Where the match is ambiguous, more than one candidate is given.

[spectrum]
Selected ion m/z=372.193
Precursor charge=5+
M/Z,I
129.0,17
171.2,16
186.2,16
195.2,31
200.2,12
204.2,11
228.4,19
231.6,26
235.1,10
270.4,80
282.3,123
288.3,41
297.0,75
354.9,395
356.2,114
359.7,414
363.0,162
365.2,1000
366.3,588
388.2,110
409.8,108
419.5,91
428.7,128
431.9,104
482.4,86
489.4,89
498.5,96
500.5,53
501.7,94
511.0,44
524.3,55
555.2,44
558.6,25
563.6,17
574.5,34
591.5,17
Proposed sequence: [Carbamidomethyl]-SKEHANIGTIGHVDHGK (45%); or SKEH[Carbamidomethyl]ANIGTIGHVDHGK (20%); or none of these (35%)
Too few site-determining ions to place the modification firmly.
Peak labels (best match):
555.2,y5+
431.9,y8++
288.3,y8+++
482.4,y9++
511.0,y10++
363.0,b6++
419.5,b7++
498.5,b9++
501.7,y10-H2O++
489.4,b9-H2O++
574.5,b11-H2O++

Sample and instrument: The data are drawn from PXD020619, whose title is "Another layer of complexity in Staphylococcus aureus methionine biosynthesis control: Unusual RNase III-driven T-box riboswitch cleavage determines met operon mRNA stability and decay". The sample is from Staphylococcus aureus subsp. aureus str. Newman. Sample conditions: strain: Newman; material: cells; medium: chemically defined medium without methionine; treatment: methionine addition after methionine deprivation; dose: 10 mM methionine. The enzyme used for digestion was trypsin. Low-resolution MS/MS; allow 0.5 m/z on fragment masses.